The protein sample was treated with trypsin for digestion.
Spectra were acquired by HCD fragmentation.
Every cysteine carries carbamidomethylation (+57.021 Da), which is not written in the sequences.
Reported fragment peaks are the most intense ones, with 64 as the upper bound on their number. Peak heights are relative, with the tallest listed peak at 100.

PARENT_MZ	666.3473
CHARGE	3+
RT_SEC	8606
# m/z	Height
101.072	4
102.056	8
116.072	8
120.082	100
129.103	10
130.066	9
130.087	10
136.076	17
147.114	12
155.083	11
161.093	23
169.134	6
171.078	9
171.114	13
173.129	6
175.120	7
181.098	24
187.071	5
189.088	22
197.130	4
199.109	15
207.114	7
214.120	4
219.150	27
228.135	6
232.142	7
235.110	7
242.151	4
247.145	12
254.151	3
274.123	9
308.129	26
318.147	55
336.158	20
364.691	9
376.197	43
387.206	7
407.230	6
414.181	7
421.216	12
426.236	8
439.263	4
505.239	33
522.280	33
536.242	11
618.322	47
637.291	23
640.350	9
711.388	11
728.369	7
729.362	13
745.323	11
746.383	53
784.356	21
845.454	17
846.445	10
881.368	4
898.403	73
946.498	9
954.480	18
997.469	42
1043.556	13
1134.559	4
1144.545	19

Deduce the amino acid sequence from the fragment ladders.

A neutral mass of 1996.020 Da follows from the precursor at m/z 666.3473 with charge 3+.

y ladder, read from the C-terminal end, beginning with water plus a proton (19.018):
y1 175.120: +156.102 = R
y2 232.142: +57.022 = G
y4 376.197: +144.055 = a mass that would fit G + S
y5 505.239: +129.042 = maybe E
y6 618.322: +113.083 = L/I
y7 746.383: +128.061 = Q
y8 845.454: +99.071 = V
y9 946.498: +101.044 = T
y10 1043.556: +97.058 = P
Going from the last y ion to the whole peptide (MH+): 953.47 = residues not identified by this step

b ions: N-terminus first, starting mass one proton (1.007):
b2 155.083: +154.076 = a mass that would fit G + P
b3 254.151: +99.068 = V
b4 414.181: +160.030 = C(+57.02)
b6 640.350: +226.169 = maybe L/I + L/I
b7 711.388: +71.038 = A
b(n) 954.480: +243.092 = a mass that would fit D + Q, or E + N, or G + W

Combined: [gap 154.076]VC[gap 226.169]A[gap 243.092]PTVQL[gap 129.042][gap 144.055]GR. These steps give only the mass of each gap. L is written for L/I.

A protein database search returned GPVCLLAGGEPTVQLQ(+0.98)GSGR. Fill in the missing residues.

154.076: GP, 154.074 by calculation
226.169: LL, 226.168 by calculation
243.092: GGE, 243.086 by calculation
129.042: Q(+0.98), 129.043 by calculation
144.055: GS, 144.053 by calculation
Calculated mass 1996.005 Da; observed 1996.020 Da.

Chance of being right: 0.99
Annotation:
  101.072 Q immonium
  102.056 E immonium
  155.083 b2
  175.120 y1
  232.142 y2
  242.151 int(LAG)
  254.151 b3
  364.691 y7-H2O++
  376.197 y4
  387.206 int(CLL)
  414.181 b4
  426.236 int(PTVQ)
  505.239 y5
  522.280 y10++
  618.322 y6
  640.350 b6
  711.388 b7
  728.369 y7-H2O
  729.362 y7-NH3
  746.383 y7
  845.454 y8
  946.498 y9
  954.480 b10
  1043.556 y10
  1134.559 b12-H2O